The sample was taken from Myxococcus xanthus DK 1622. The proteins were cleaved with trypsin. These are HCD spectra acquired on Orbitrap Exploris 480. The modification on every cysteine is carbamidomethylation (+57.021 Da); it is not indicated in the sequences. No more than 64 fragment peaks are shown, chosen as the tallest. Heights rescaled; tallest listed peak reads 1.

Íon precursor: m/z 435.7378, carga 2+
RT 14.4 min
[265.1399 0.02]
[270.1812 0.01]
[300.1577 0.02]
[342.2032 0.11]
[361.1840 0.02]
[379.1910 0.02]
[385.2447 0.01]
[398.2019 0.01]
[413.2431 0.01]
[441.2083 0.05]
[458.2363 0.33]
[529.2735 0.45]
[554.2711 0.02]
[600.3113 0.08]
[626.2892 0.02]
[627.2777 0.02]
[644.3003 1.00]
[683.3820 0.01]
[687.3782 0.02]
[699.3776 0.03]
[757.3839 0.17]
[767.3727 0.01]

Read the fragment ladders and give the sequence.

The precursor has m/z 435.7378 and charge 2+, which gives a neutral mass of 869.461 Da.

Take water plus a proton (19.018) as the start and read the y series from the C-terminus:
y? 361.1840: +342.1662 = maybe R + W; order not shown
y? 458.2363: +97.0523 = P
y? 529.2735: +71.0372 = A
y? 644.3003: +115.0268 = D
y? 757.3839: +113.0836 = L/I
MH+ - last y ion: 113.08 = L/I

From a start of one proton (1.007), the b ions read from the N-terminal end:
b? 342.2032: +341.1959 = a stretch of undetermined residues
b? 413.2431: +71.0399 = A

These steps get as far as LLDAP<gap 342.1662>, leaving the gaps open. L is written for L/I.

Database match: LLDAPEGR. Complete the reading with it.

EGR weighs 342.165, for the gap of 342.1662.
Total: 869.461 Da calculated, 869.461 Da from the precursor.

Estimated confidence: 99%
Annotated peaks: 265.1399 (y5²⁺), 300.1577 (internal LDA), 342.2032 (b3), 361.1840 (y3), 385.2447 (a4), 413.2431 (b4), 441.2083 (y4-NH3), 458.2363 (y4), 529.2735 (y5), 626.2892 (y6-H2O), 627.2777 (y6-NH3), 644.3003 (y6), 757.3839 (y7)